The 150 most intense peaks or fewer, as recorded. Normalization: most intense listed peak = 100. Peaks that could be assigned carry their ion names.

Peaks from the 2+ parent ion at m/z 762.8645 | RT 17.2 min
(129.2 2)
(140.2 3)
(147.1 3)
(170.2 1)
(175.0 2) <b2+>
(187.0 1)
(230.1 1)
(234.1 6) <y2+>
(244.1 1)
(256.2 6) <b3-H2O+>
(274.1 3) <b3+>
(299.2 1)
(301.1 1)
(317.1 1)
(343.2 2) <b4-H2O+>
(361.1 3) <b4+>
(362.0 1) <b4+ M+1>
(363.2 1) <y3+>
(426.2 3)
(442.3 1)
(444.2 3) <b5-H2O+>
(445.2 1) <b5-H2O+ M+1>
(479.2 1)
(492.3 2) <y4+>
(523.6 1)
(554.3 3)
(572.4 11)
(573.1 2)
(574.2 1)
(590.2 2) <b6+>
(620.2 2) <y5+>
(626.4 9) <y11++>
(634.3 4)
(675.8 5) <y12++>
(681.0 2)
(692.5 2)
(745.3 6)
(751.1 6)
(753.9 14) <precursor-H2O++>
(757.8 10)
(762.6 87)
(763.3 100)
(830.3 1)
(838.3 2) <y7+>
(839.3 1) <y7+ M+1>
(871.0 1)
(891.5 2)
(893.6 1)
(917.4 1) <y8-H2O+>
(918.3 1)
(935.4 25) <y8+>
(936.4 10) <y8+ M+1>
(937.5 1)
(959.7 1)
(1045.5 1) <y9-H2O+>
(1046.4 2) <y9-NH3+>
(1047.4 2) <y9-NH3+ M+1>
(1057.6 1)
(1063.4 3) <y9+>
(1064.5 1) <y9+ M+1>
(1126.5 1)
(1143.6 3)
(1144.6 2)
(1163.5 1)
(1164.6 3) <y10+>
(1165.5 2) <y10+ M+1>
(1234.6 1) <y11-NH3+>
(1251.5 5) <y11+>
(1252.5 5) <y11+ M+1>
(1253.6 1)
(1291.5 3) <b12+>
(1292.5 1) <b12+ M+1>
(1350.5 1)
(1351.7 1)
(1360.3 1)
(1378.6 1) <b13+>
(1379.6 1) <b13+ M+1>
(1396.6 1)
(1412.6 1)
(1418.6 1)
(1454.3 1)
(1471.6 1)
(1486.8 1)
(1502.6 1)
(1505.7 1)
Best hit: SSVSTQPSMKEESK [99%]
PTMs: none
Calculated monoisotopic mass: 1523.7137 Da
Share of listed intensity explained: 32%
Observed mass: 1523.714 Da

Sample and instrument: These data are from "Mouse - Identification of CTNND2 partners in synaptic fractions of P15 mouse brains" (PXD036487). The specimen is from Mus musculus. Conditions of this sample: strain: Swiss; material: brain synaptic membrane fraction; time: postnatal day 15. Protein digestion was performed with trypsin. Recorded with HCD fragmentation (instrument: Orbitrap Fusion). Fragment masses are of low resolution, good to about 0.5 m/z.